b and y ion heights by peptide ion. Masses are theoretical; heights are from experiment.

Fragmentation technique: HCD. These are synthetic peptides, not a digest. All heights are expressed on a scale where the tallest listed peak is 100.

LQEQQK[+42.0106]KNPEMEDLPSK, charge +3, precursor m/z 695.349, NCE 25
pk 147.113 8 = y1
pk 242.150 53 = b2
pk 331.198 31 = y3
pk 371.193 13 = b3
pk 444.282 22 = y4
pk 463.259 3 = b7²⁺
pk 499.251 4 = b4
pk 520.280 39 = b8²⁺
pk 523.247 76 = y9²⁺
pk 559.309 7 = y5
pk 580.269 4 = y10²⁺
pk 627.310 4 = b5
pk 633.328 23 = b10²⁺
pk 644.316 11 = y11²⁺
pk 688.351 19 = y6
pk 698.848 3 = b11²⁺
pk 729.369 12 = y12²⁺
pk 793.398 9 = y13²⁺
pk 797.415 12 = b6
pk 819.392 46 = y7
pk 820.883 8 = b13²⁺
pk 857.427 19 = y14²⁺
pk 877.425 3 = b14²⁺
pk 921.949 100 = y15²⁺
pk 925.510 9 = b7
pk 948.434 9 = y8
pk 985.978 4 = y16²⁺
pk 1039.553 29 = b8
pk 1045.487 47 = y9
pk 1159.530 9 = y10

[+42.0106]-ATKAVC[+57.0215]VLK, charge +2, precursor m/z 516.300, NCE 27
pk 147.113 37 = y1
pk 215.103 5 = b2
pk 260.197 22 = y2
pk 337.171 10 = b6²⁺
pk 343.198 4 = b3
pk 359.265 6 = y3
pk 386.705 3 = b7²⁺
pk 409.252 29 = y7²⁺
pk 414.235 16 = b4
pk 459.776 60 = y8²⁺
pk 513.303 13 = b5
pk 519.296 18 = y4
pk 618.364 33 = y5
pk 673.334 16 = b6
pk 689.401 100 = y6
pk 772.402 23 = b7
pk 817.496 23 = y7
pk 885.486 8 = b8
pk 918.544 6 = y8

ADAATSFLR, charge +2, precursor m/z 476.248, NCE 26
pk 175.119 5 = y1
pk 187.071 39 = b2
pk 258.108 47 = b3
pk 288.203 4 = y2
pk 312.179 4 = y5²⁺
pk 329.146 10 = b4
pk 383.216 2 = y7²⁺
pk 430.193 3 = b5
pk 435.271 9 = y3
pk 522.303 38 = y4
pk 623.351 100 = y5
pk 694.388 53 = y6
pk 765.425 57 = y7
pk 880.452 9 = y8

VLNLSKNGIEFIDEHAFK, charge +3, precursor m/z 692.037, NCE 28
pk 147.113 26 = y1
pk 213.160 33 = b2
pk 294.181 4 = y2
pk 327.203 22 = b3
pk 365.218 7 = y3
pk 430.219 4 = y7²⁺
pk 440.287 4 = b4
pk 502.277 7 = y4
pk 503.753 11 = y8²⁺
pk 534.806 7 = b10²⁺
pk 568.275 11 = y9²⁺
pk 631.320 19 = y5
pk 746.347 52 = y6
pk 774.396 11 = y13²⁺
pk 817.912 41 = y14²⁺
pk 826.478 15 = b8
pk 855.446 4 = b15²⁺
pk 859.431 37 = y7
pk 874.454 26 = y15²⁺
pk 890.965 7 = b16²⁺
pk 931.476 100 = y16²⁺
pk 939.562 7 = b9
pk 964.499 7 = b17²⁺
pk 988.018 22 = y17²⁺
pk 1006.499 33 = y8
pk 1068.605 15 = b10
pk 1135.542 30 = y9
pk 1215.673 11 = b11
pk 1419.690 7 = y12

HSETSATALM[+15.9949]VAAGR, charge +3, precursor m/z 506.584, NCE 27
pk 175.119 4 = y1
pk 225.098 5 = b2
pk 232.140 10 = y2
pk 237.145 2 = y5²⁺
pk 303.178 27 = y3
pk 310.663 18 = y6²⁺
pk 354.141 2 = b3
pk 357.656 9 = b7²⁺
pk 367.205 22 = y7²⁺
pk 374.215 83 = y4
pk 393.175 19 = b8²⁺
pk 402.723 3 = y8²⁺
pk 449.717 29 = b9²⁺
pk 453.247 2 = y9²⁺
pk 455.188 3 = b4
pk 473.283 100 = y5
pk 523.235 24 = b10²⁺
pk 542.221 6 = b5
pk 572.769 4 = b11²⁺
pk 613.258 18 = b6
pk 620.318 89 = y6
pk 714.305 20 = b7
pk 733.403 22 = y7
pk 785.342 73 = b8
pk 804.440 9 = y8
pk 898.427 28 = b9
pk 905.487 1 = y9
pk 1045.462 13 = b10

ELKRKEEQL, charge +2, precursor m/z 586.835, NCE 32
pk 132.102 10 = y1
pk 243.134 22 = b2
pk 260.160 12 = y2
pk 457.259 27 = b7²⁺
pk 465.772 28 = y7²⁺
pk 521.288 100 = b8²⁺
pk 522.314 30 = y8²⁺
pk 527.330 5 = b4
pk 655.425 12 = b5
pk 784.468 18 = b6
pk 802.442 6 = y6
pk 913.510 39 = b7
pk 930.537 18 = y7

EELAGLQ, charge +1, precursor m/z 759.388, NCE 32
pk 147.076 100 = y1
pk 259.092 70 = b2
pk 260.160 31 = y2
pk 317.182 8 = y3
pk 372.177 39 = b3
pk 388.219 15 = y4
pk 443.214 7 = b4
pk 500.235 30 = b5
pk 501.303 5 = y5

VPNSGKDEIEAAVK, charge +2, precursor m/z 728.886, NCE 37
pk 147.113 96 = y1
pk 197.128 34 = b2
pk 246.181 67 = y2
pk 311.171 12 = b3
pk 317.218 33 = y3
pk 349.677 2 = b7²⁺
pk 388.255 48 = y4
pk 398.203 12 = b4
pk 414.198 4 = b8²⁺
pk 455.225 3 = b5
pk 501.777 5 = y9²⁺
pk 517.298 23 = y5
pk 530.288 5 = y10²⁺
pk 535.262 7 = b10²⁺
pk 570.780 16 = b11²⁺
pk 573.804 17 = y11²⁺
pk 583.320 7 = b6
pk 606.299 7 = b12²⁺
pk 630.825 30 = y12²⁺
pk 679.352 100 = y13²⁺
pk 698.347 9 = b7
pk 759.425 17 = y7
pk 827.389 13 = b8
pk 874.452 46 = y8
pk 940.473 8 = b9
pk 1002.547 11 = y9
pk 1059.568 27 = y10
pk 1069.516 8 = b10
pk 1140.553 10 = b11
pk 1146.600 36 = y11
pk 1211.590 20 = b12
pk 1260.643 29 = y12
pk 1357.696 4 = y13